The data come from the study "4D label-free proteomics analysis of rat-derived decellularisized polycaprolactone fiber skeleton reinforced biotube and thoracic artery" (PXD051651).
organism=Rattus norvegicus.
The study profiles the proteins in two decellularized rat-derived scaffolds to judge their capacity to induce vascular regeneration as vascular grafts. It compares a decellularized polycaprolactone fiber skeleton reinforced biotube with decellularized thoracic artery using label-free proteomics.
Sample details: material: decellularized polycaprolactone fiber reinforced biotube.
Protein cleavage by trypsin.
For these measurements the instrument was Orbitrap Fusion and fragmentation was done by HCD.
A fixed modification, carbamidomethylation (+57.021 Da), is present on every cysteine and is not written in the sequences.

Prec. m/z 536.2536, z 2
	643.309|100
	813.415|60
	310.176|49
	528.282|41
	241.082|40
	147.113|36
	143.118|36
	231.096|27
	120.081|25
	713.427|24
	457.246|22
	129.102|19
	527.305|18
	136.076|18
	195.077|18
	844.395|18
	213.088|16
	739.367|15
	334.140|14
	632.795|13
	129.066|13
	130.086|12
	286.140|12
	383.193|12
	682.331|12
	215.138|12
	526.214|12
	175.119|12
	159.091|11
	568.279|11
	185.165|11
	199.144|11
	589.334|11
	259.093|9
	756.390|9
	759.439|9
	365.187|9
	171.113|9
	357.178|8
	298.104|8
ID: EEGLN(+0.98)AFYK
Assignment confidence: confident, 99%
PTMs: deamidation on N5
Chemical formula: C49H70N10O17
Monoisotopic mass: 1070.4920 Da
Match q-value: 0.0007
From protein: Solute carrier family 25 member 3 (Slc25a3, P16036)
Protein positions: 204-212
Taxon: Rattus norvegicus
Measured neutral mass: 1070.493 Da
Fragment ions:
imm. F: 120.081
y1-H2O: 129.102
y1-NH3: 130.086
imm. Y: 136.076
internal GL-CO: 143.118
y1: 147.113
internal GL: 171.113
a2: 231.096
b2-H2O: 241.082
b2: 259.093
internal GLN(+0.98): 286.140
b3-H2O: 298.104
y2: 310.176
internal N(+0.98)AF: 334.140
internal GLN(+0.98)A: 357.178
y3: 457.246
b5-H2O: 526.214
y4: 528.282
y5: 643.309
y6-NH3: 739.367
y6: 756.390
y7: 813.415